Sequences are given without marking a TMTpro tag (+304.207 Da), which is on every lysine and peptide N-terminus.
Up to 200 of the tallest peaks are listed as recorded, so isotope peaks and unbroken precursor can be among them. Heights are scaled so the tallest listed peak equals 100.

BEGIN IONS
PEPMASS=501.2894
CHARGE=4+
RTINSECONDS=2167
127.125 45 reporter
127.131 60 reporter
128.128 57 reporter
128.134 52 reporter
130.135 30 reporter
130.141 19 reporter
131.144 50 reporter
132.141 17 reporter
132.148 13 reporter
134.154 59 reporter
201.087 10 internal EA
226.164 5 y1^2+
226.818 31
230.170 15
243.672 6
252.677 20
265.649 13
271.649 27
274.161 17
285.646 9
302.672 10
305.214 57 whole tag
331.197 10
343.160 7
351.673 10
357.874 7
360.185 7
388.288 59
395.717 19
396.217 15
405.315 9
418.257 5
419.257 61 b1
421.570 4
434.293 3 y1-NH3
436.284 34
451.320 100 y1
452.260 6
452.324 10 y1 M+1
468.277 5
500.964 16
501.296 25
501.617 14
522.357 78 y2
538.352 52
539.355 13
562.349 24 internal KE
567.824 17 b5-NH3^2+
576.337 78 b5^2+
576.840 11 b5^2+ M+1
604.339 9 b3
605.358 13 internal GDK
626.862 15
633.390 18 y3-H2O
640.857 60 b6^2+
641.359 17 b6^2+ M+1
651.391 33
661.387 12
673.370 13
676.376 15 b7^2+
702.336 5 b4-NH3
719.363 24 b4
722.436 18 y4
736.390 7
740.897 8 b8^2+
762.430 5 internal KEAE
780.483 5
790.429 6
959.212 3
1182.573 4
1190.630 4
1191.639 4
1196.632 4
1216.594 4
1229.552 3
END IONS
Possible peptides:
  NQGDKEAEAK (near certain)
Mods: only the fixed ones
Mass error: -1.4 ppm
Share of listed intensity explained: 64%
Backbone bonds with an ion: 8 of 9
Neutral mass: 2001.128 Da
Residues the ladder does not order: Q2-G3

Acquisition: Protein digestion was performed with trypsin. Instrument: Orbitrap Fusion Lumos.